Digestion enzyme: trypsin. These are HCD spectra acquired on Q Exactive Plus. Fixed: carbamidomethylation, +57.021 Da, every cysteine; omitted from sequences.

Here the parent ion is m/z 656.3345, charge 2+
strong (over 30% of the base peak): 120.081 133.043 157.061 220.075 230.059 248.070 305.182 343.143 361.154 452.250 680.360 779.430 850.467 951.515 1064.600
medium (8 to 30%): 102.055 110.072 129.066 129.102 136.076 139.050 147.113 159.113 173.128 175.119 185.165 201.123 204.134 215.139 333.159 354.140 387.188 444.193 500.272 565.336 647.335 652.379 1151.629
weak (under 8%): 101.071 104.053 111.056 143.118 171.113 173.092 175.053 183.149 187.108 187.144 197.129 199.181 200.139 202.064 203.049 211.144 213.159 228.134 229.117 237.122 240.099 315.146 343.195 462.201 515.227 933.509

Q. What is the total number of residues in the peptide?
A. 12 residues.

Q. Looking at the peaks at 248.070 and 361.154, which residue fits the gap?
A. Delta = 113.084; match: leucine or isoleucine (L/I) (residue mass 113.084).

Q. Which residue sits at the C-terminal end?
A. Lysine [K].

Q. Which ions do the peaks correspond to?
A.
| m/z | ion |
|---|---|
| 147.113 | y1 +K |
| 204.134 | y2 +G |
| 305.182 | y3 +T |
| 452.250 | y4 +F |
| 565.336 | y5 +I |
| 680.360 | y6 +D |
| 779.430 | y7 +V |
| 850.467 | y8 +A |
| 951.515 | y9 +T |
| 1064.600 | y10 +I |
| 1151.629 | y11 +S |
| 248.070 | b2 +CS |
| 361.154 | b3 +I |
| 462.201 | b4 +T |
| 129.102 | y1-H2O |
| 187.108 | y2-NH3 |
| 933.509 | y9-H2O |
| 230.059 | b2-H2O |
| 343.143 | b3-H2O |
| 444.193 | b4-H2O |
| 515.227 | b5-H2O |
| 133.043 | a1 |
| 220.075 | a2 |
| 333.159 | a3 |
| 647.335 | p-H2O++ |
| 143.118 | AV-CO internal |
| 171.113 | AV internal |
| 173.092 | TA internal |
| 173.128 | SI-CO internal |
| 187.144 | IT-CO internal |
| 197.129 | IT-H2O internal |
| 201.123 | SI internal |
| 215.139 | IT internal |
| 229.117 | DI internal |
| 387.188 | TAVD internal |
| 120.081 | imm F |

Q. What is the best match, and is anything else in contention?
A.
* CSITAVDIFTGK: high

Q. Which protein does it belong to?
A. Eukaryotic translation initiation factor 5A (GL50803_0014614, A8BZ89, Giardia intestinalis), residues 48 to 59.

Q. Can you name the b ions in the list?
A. b2, b3 and b4.

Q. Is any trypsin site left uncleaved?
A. No missed cleavages.

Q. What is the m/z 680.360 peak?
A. Identity of m/z 680.360: y6 - the last 6 residues (DIFTGK), charge 1+.